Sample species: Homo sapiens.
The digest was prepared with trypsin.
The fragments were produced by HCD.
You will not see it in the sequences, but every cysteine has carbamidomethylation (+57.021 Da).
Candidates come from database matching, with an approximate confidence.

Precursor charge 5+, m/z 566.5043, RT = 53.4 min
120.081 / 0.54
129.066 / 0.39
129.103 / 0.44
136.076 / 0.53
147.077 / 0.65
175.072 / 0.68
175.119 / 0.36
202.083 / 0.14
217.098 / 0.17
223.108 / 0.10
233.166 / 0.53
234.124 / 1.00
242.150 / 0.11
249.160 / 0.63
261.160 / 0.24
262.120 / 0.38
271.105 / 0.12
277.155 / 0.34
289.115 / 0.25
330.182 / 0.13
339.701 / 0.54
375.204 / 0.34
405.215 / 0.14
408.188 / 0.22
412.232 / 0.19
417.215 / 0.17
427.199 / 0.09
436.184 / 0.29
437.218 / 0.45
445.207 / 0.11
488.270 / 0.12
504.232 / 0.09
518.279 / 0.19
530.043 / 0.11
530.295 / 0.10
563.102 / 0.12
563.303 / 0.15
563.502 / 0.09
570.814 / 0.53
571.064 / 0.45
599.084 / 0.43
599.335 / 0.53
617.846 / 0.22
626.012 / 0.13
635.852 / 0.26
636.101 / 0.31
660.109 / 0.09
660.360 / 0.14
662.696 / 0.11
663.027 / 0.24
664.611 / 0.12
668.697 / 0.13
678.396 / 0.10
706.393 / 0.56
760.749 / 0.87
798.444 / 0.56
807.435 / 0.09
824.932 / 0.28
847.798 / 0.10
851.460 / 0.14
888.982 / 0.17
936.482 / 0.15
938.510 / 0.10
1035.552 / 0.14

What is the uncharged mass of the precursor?
It is 2827.485 Da, since (m/z − 1.00728) × 5 gives that value.

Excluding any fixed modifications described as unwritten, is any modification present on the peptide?
Negative.

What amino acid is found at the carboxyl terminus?
Arginine, written R.

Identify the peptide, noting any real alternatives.
SSNFLYLQVKGEVEAKVEELKFDR [99%]

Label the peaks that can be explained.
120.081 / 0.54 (imm. F)
129.066 / 0.39 (n/a)
129.103 / 0.44 (n/a)
136.076 / 0.53 (imm. Y)
147.077 / 0.65 (a2)
175.072 / 0.68 (b2)
175.119 / 0.36 (y1)
202.083 / 0.14 (int. SN)
217.098 / 0.17 (n/a)
223.108 / 0.10 (n/a)
233.166 / 0.53 (int. FL-CO)
234.124 / 1.00 (int. NF-CO)
242.150 / 0.11 (int. LQ)
249.160 / 0.63 (int. LY-CO)
261.160 / 0.24 (int. FL)
262.120 / 0.38 (int. NF)
271.105 / 0.12 (b3-H2O)
277.155 / 0.34 (int. LY)
289.115 / 0.25 (b3)
330.182 / 0.13 (n/a)
339.701 / 0.54 (y5^2)
375.204 / 0.34 (int. NFL)
405.215 / 0.14 (int. YLQ)
408.188 / 0.22 (a4)
412.232 / 0.19 (y10^3)
417.215 / 0.17 (n/a)
427.199 / 0.09 (n/a)
436.184 / 0.29 (b4)
437.218 / 0.45 (y3)
445.207 / 0.11 (n/a)
488.270 / 0.12 (y12^3)
504.232 / 0.09 (n/a)
518.279 / 0.19 (y8^2)
530.043 / 0.11 (n/a)
530.295 / 0.10 (n/a)
563.102 / 0.12 (parent-NH3^5)
563.303 / 0.15 (parent-NH3^5 13C)
563.502 / 0.09 (parent-NH3^5 13C2)
570.814 / 0.53 (n/a)
571.064 / 0.45 (n/a)
599.084 / 0.43 (n/a)
599.335 / 0.53 (n/a)
617.846 / 0.22 (y10^2)
626.012 / 0.13 (y16^3)
635.852 / 0.26 (n/a)
636.101 / 0.31 (n/a)
660.109 / 0.09 (n/a)
660.360 / 0.14 (n/a)
662.696 / 0.11 (n/a)
663.027 / 0.24 (n/a)
664.611 / 0.12 (n/a)
668.697 / 0.13 (y17^3)
678.396 / 0.10 (y5)
706.393 / 0.56 (y18^3)
760.749 / 0.87 (y19^3)
798.444 / 0.56 (y20^3)
807.435 / 0.09 (y6)
824.932 / 0.28 (y14^2)
847.798 / 0.10 (n/a)
851.460 / 0.14 (n/a)
888.982 / 0.17 (y15^2)
936.482 / 0.15 (y7)
938.510 / 0.10 (y16^2)
1035.552 / 0.14 (y8)

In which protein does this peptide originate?
Protein HTATIP2 (HTATIP2, Q9BUP3), residues 138 to 161.